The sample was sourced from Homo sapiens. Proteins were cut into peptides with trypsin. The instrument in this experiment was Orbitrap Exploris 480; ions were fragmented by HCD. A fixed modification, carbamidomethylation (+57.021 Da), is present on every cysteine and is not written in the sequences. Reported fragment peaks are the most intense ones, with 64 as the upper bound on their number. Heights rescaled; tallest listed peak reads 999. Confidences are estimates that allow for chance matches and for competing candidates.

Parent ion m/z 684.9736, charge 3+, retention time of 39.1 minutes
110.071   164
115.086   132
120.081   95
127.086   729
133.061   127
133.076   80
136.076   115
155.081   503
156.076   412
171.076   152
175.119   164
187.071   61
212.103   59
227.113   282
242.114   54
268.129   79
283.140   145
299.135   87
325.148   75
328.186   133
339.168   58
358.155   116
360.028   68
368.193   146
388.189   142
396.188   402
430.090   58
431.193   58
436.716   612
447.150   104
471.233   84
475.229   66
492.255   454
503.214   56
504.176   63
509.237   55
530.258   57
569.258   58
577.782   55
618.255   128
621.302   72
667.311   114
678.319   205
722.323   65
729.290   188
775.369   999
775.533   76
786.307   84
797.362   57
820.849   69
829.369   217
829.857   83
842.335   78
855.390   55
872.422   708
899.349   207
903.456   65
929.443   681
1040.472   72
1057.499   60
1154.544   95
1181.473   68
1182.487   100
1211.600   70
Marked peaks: y(1) +R 175.119 | y(4) +P(ox)GF 492.255 | y(5) +E 621.302 | y(6) +G 678.319 | y(7) +P 775.369 | y(7)++ 388.189 | y(8) +P 872.422 | y(8)++ 436.716 | y(9) +G 929.443 | y(10) +Q 1057.499 | y(11) +P 1154.544 | y(11)++ 577.782 | y(12) +G 1211.600 | y(16)++ 829.369 | b(2) +GP 155.081 | b(3) +P(ox) 268.129 | b(4) +G 325.148 | b(5) +A 396.188 | b(6) +P(ox) 509.237 | b(9) +GEM(ox) 842.335 | b(10) +G 899.349 | b(13) +PQG 1181.473 | y(4)-NH3 475.229 | y(8)-NH3 855.390 | y(10)-NH3 1040.472 | y(16)-CH4SO++ 797.362 | y(16)-NH3++ 820.849 | a(2) 127.086 | a(5) 368.193 | int. P(ox)G 171.076 | int. GE 187.071 | int. P(ox)GA 242.114 | int. GPQ 283.140 | int. GAP(ox)G 299.135 | int. PP(ox)GA 339.168 | int. P(ox)GEM(ox) 447.150 | int. P(ox)GEM(ox)G 504.176 | Imm-F 120.081
Leading candidate: GPP(ox)GAP(ox)GEM(ox)GPQGPPGEP(ox)GFR (65%); GP(ox)PGAP(ox)GEM(ox)GPQGPPGEP(ox)GFR (5%)
Observed mass: 2051.899 Da